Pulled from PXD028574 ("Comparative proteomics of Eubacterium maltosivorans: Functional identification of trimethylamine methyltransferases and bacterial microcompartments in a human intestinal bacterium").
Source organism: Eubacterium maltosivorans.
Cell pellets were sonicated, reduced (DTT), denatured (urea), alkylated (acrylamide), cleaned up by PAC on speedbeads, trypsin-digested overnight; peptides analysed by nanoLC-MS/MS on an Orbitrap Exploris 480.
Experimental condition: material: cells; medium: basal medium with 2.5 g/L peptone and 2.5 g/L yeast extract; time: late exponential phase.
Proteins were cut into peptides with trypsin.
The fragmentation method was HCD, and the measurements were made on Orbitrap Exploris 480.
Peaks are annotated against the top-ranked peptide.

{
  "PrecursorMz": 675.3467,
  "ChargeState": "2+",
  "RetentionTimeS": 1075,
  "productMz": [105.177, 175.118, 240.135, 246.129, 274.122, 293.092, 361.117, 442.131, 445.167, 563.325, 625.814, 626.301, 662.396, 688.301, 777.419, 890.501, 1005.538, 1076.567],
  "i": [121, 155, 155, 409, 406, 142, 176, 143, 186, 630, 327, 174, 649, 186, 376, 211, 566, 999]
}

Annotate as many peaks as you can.
y1 +R 175.118
y4 +PYK 563.325
y5 +V 662.396
y6 +D 777.419
y7 +L 890.501
y8 +D 1005.538
y9 +A 1076.567
y10^2 +C[Propionamide] 625.814
b2 +VC[Propionamide] 274.122
b6 688.301
a2 246.129
internal C[Propionamide]AD 361.117

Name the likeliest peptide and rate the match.
VC[Propionamide]ADLDVPYKR (confidence 0.90)

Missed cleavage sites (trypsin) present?
1; cleavage was missed after K10.

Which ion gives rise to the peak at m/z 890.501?
The peak at m/z 890.501 is assigned to y7, which represents the last 7 residues (LDVPYKR), charge 1+.

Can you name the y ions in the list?
y1, y4, y5, y6, y7, y8, y9 and y10.